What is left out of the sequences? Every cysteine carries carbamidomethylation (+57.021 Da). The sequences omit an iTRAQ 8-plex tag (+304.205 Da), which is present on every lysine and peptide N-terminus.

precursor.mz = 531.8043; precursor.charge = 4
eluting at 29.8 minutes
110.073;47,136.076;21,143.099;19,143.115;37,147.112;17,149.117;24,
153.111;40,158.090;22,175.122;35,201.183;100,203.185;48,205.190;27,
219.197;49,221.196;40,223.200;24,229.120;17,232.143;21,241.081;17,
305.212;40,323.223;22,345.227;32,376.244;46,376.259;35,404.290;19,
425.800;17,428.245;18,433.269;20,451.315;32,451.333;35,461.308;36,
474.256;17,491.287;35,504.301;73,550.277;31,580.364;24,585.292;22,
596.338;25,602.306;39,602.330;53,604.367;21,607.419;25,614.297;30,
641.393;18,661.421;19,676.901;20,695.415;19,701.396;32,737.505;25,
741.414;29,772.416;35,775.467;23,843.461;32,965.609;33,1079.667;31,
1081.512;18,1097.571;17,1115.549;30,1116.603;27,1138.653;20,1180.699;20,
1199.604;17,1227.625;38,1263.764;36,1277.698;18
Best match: KLDNTTAAVQELGR (confidence 99%)
Elemental formula: C77[13C]14H158N26[15N]2O29; Mass error: -13.1 ppm; Bonds covered: 12 of 13; Measured neutral mass: 2123.188 Da
Fragment annotation: y5 at 602.330, whole tag at 305.212, b6-H2O at 1263.764, y7 at 772.416, y1 at 175.122, b3 at 965.609, y6 at 701.396, y8 at 843.461, y3 at 345.227, b4 at 1079.667, b1 at 737.505, y5-NH3 at 585.292, y1-NH3 at 158.090, y2 at 232.143, b5 at 1180.699, b7^2 at 676.901, b6^2 at 641.393, y4-NH3^2 at 229.120, b2^2 at 425.800

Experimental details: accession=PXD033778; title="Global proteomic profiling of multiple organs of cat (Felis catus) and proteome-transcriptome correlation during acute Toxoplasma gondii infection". The sample was prepared from Felis catus. Experimental condition: time: 7 days post-infection. The proteins underwent trypsin digestion. The instrument used was TripleTOF 5600.